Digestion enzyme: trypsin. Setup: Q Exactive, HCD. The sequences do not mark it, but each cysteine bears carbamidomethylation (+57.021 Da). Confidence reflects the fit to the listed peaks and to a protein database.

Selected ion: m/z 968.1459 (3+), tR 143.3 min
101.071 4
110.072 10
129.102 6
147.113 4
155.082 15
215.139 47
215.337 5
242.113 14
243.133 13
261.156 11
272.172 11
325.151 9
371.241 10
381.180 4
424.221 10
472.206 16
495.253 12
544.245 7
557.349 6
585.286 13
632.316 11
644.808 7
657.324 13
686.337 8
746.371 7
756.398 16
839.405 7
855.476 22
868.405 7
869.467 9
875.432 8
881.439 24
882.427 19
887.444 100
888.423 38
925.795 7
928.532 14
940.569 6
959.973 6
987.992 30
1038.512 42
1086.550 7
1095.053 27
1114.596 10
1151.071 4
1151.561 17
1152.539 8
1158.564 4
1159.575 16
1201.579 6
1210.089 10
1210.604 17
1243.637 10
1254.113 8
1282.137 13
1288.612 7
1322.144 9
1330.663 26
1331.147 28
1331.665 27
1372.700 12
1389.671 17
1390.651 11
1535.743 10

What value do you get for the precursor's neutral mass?
Evaluating 3 × (m/z − 1.00728) gives 2901.416 Da.

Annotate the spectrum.
m/z 147.11: y1 +K
m/z 261.16: y2 +N
m/z 424.22: y3 +Y
m/z 495.25: y4 +A
m/z 632.32: y5 +H
m/z 381.18: y6++ +E
m/z 1151.56: y9 +YNL
m/z 1288.61: y10 +H
m/z 644.81: y10++
m/z 1389.67: y11 +T
m/z 987.99: y17++
m/z 1038.51: y18++ +T
m/z 1095.05: y19++ +L
m/z 1159.58: y20++ +E
m/z 1210.09: y21++ +T
m/z 1282.14: y23++ +GS
m/z 1330.66: y24++ +P
m/z 243.13: b2 +EL
m/z 585.29: b6
m/z 129.10: y1-H2O
m/z 686.34: y11-H2O++
m/z 1086.55: y19-NH3++
m/z 1151.07: y20-NH3++
m/z 1201.58: y21-NH3++
m/z 1322.14: y24-NH3++
m/z 215.14: a2
m/z 155.08: internal-PG
m/z 242.11: internal-PGS
m/z 472.21: internal-PGSTE
m/z 110.07: immonium H

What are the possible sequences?
ELPGSTELTGSTNLITHYNLEHAYNK
How sure: confident
Competing matches: none

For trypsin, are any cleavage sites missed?
Count: 0.